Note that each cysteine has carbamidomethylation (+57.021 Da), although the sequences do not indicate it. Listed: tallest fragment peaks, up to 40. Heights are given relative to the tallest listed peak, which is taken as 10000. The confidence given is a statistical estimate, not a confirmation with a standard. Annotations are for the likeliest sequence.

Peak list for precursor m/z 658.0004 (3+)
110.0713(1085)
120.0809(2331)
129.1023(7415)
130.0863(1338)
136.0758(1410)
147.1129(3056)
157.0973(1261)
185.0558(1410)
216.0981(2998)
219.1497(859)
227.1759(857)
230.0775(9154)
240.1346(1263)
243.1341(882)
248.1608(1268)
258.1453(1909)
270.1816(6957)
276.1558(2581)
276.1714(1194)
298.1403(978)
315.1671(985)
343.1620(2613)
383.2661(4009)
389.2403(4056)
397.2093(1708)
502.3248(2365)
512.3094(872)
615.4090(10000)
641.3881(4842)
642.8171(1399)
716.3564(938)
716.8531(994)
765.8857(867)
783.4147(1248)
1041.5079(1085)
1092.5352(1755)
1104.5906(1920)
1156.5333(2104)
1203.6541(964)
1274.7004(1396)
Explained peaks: 147.1129: y1 +K; 248.1608: y2 +T; 783.4147: y7; 1041.5079: y10 +GSN; 1156.5333: y11 +D; 642.8171: y12++ +K; 716.3564: y13++ +F; 765.8857: y14++ +V; 230.0775: b2 +NN(deam); 343.1620: b3 +L; 129.1023: y1-H2O; 130.0863: y1-NH3; 1092.5352: y11-CH4SO; 315.1671: a3; 120.0809: imm. F; 716.8531: y13++ isotope
Match: NN(deam)LVVFKDGSNGAM(ox)FLTK - 60%; N(deam)NLVVFKDGSNGAM(ox)FLTK - 35%
Localization is not certain.

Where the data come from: Origin (species): Borreliella burgdorferi. Experimental condition: run type: fraction series; strain: B31-5A4; extract: total proteome, high pH reversed-phase fractionation; fraction: fraction 10.